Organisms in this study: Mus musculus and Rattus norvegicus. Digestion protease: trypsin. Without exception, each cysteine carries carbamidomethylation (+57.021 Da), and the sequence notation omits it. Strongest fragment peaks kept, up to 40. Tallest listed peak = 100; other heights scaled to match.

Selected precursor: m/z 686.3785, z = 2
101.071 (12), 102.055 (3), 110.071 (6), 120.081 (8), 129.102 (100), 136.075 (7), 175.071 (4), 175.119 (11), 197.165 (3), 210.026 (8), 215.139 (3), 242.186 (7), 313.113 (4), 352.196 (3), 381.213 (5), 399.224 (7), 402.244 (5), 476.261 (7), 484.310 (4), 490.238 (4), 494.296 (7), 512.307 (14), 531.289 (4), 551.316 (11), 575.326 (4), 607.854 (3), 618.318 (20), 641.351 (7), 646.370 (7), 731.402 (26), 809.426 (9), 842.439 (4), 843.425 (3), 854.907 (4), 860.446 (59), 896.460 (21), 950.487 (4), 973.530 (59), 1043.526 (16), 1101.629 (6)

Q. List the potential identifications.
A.
#1 (+27.99)-EIKIEISELNR	0.85

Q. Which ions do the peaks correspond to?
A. imm. E = 102.055; y1 = 175.119; int IK = 242.186; b3-H2O = 381.213; b3 = 399.224; y3 = 402.244; a4 = 484.310; b4-H2O = 494.296; b4 = 512.307; y4 = 531.289; y9++ = 551.316; y10++ = 607.854; y5 = 618.318; b5 = 641.351; y6 = 731.402; y7-H2O = 842.439; y7-NH3 = 843.425; y7 = 860.446; y8 = 973.530; y9 = 1101.629

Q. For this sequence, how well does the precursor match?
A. We calculate m/z 686.3775, so the error is +1.4 ppm.

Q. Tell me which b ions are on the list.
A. b3, b4 and b5.